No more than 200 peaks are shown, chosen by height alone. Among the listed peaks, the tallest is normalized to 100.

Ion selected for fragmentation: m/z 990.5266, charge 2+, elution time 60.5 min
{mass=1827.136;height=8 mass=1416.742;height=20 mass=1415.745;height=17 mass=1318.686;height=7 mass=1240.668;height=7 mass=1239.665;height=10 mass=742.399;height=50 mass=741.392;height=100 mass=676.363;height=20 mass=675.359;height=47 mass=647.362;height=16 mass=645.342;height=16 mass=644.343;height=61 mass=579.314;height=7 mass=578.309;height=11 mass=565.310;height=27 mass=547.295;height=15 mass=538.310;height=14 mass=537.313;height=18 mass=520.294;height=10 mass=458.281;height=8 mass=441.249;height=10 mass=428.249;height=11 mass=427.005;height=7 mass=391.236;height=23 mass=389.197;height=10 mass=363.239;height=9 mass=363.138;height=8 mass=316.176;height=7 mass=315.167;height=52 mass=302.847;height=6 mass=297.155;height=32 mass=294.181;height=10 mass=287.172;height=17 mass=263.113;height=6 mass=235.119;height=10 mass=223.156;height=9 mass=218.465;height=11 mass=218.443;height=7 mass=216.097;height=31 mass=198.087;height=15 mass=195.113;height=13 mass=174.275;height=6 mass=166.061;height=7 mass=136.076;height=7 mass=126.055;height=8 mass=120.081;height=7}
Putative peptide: NTVIHPPPVFHPPPVQGF (prob. 0.90)
Modifications: none | Molecular formula: C96H138N24O22 | Calculated monoisotopic mass: 1979.0418 Da | Precursor mass error: -1.6 ppm | Share of listed intensity explained: 80% | Bond coverage: 8 of 17 | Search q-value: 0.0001 | From protein: GPI anchored protein, putative (AFUA_4G09600, Q4WPK6) | Position in protein: 447-464 | Measured neutral mass: 1979.039 Da | Order taken from the database: N1-T2, P7-H11, P14-F18
Marked peaks: 120.081 immonium F; 195.113 int(PP); 198.087 b2-18; 216.097 b2; 235.119 int(HP); 287.172 a3; 294.181 int(PPV); 297.155 b3-18; 315.167 b3; 391.236 int(PPPV); 428.249 b4; 441.249 int(PPVF); 537.313 a5; 547.295 y5; 565.310 b5; 578.309 int(PPVFH); 579.314 int(PPVFH) iso1; 644.343 y6; 645.342 y6 iso1; 675.359 int(PPPVFH); 676.363 int(PPPVFH) iso1; 741.392 y7; 742.399 y7 iso1; 1239.665 b11; 1240.668 b11 iso1; 1318.686 y12; 1415.745 y13; 1416.742 b13-17

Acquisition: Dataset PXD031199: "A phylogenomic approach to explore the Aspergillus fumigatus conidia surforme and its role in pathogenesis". Sample conditions: material: conidial surface peptides (trypsin shaving); medium: potato dextrose agar. The digestion used trypsin. Analysis was carried out on Q Exactive HF.